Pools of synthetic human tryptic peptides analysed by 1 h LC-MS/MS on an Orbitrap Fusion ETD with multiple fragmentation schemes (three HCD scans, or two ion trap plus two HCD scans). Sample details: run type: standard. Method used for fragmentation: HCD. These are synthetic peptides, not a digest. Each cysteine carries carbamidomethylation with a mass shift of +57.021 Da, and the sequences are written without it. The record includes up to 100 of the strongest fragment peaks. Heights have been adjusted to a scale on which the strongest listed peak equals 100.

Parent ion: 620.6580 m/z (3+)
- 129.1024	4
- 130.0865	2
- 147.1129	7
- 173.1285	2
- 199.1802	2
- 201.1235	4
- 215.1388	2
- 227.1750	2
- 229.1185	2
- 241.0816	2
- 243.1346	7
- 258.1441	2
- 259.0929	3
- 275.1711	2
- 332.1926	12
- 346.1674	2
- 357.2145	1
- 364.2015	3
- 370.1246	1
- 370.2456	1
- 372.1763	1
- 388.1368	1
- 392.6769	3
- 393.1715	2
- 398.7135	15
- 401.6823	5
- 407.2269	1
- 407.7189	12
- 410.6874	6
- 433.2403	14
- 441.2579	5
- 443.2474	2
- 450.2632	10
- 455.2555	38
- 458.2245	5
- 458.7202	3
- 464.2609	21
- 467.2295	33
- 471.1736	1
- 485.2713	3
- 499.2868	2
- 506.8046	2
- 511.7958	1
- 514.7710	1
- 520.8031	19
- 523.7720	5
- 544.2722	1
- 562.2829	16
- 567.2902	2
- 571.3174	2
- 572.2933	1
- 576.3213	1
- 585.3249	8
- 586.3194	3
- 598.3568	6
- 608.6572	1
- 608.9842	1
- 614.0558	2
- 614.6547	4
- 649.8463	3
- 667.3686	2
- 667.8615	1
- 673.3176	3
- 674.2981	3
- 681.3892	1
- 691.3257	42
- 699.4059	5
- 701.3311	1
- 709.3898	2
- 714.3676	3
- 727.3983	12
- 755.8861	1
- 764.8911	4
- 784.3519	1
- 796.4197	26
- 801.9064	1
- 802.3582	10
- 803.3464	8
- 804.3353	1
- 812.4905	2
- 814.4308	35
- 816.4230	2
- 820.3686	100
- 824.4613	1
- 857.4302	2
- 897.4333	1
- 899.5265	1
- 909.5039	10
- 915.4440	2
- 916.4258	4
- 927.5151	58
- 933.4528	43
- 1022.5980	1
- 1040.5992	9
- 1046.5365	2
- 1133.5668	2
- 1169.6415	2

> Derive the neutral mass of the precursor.
Multiplying (m/z − 1.00728) by 3 gives a neutral mass of 1858.952 Da.

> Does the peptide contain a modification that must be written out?
Modifications to report: none.

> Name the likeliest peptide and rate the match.
DLKGALESLIEEETGQK [very high, 99%]

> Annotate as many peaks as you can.
* 129.1024 = y1-H2O
* 130.0865 = y1-NH3
* 147.1129 = y1
* 199.1802 = LI-CO internal
* 201.1235 = a2
* 215.1388 = LE-CO internal
* 227.1750 = LI internal
* 229.1185 = b2
* 241.0816 = EE-H2O internal
* 243.1346 = LE internal
* 258.1441 = y2-NH3
* 259.0929 = EE internal
* 275.1711 = y2
* 332.1926 = y3
* 346.1674 = y6²⁺
* 357.2145 = b3
* 364.2015 = b7²⁺
* 370.1246 = EEE-H2O internal
* 370.2456 = LKGA internal
* 372.1763 = IEE internal
* 388.1368 = EEE internal
* 398.7135 = b8-H2O²⁺
* 401.6823 = y7-H2O²⁺
* 407.7189 = b8²⁺
* 410.6874 = y7²⁺
* 433.2403 = y4
* 443.2474 = LESL internal
* 455.2555 = b9-H2O²⁺
* 458.2245 = y8-H2O²⁺
* 458.7202 = y8-NH3²⁺
* 464.2609 = b9²⁺
* 467.2295 = y8²⁺
* 485.2713 = b5
* 511.7958 = b10-H2O²⁺
* 514.7710 = y9-H2O²⁺
* 520.8031 = b10²⁺
* 523.7720 = y9²⁺
* 544.2722 = y5-H2O
* 562.2829 = y5
* 567.2902 = y10²⁺
* 576.3213 = b11-H2O²⁺
* 585.3249 = b11²⁺
* 598.3568 = b6
* 614.6547 = parent-H2O³⁺
* 649.8463 = b12²⁺
* 673.3176 = y6-H2O
* 674.2981 = y6-NH3
* 691.3257 = y6
* 699.4059 = a7
* 709.3898 = b7-H2O
* 714.3676 = b13²⁺
* 727.3983 = b7
* 755.8861 = b14-H2O²⁺
* 764.8911 = b14²⁺
* 796.4197 = b8-H2O
* 802.3582 = y7-H2O
* 803.3464 = y7-NH3
* 814.4308 = b8
* 816.4230 = y15²⁺
* 820.3686 = y7
* 857.4302 = b16²⁺
* 909.5039 = b9-H2O
* 915.4440 = y8-H2O
* 916.4258 = y8-NH3
* 927.5151 = b9
* 933.4528 = y8
* 1022.5980 = b10-H2O
* 1040.5992 = b10
* 1046.5365 = y9
* 1133.5668 = y10
* 1169.6415 = b11